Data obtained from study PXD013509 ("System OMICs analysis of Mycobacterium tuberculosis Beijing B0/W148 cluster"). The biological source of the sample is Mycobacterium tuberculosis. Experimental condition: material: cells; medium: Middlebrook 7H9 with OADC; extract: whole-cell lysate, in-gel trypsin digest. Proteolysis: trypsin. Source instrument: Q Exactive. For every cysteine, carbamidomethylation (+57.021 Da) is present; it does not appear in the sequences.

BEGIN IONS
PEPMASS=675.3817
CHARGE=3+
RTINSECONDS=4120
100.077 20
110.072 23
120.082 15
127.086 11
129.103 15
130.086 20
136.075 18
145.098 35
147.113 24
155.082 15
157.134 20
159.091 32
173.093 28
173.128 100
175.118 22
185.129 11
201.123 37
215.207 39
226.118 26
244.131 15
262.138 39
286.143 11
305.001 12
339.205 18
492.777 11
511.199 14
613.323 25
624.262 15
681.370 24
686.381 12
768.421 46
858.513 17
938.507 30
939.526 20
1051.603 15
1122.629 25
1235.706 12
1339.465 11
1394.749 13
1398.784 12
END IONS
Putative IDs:
1. TVSPQLYIALGISGAIQHR (prob. 99%)
Monoisotopic mass: 2023.1215 Da
Precursor mass error: +0.9 ppm
Share of listed intensity explained: 41%
Source protein: Electron transfer flavoprotein subunit alpha (etfA, P9WNG9)
Protein positions: 252-270
Organism: Mycobacterium tuberculosis
Neutral mass: 2023.123 Da
Residues the ladder does not order: T1-V2, S3-L6, G11-I12, G14-H18
Annotated peaks: 175.118: y1, 681.370: y6, 768.421: y7, 938.507: y9, 1051.603: y10, 1122.629: y11, 1235.706: y12, 1398.784: y13, 201.123: b2, 173.128: a2, 686.381: int PQLYIA, 110.072: immonium H, 136.075: immonium Y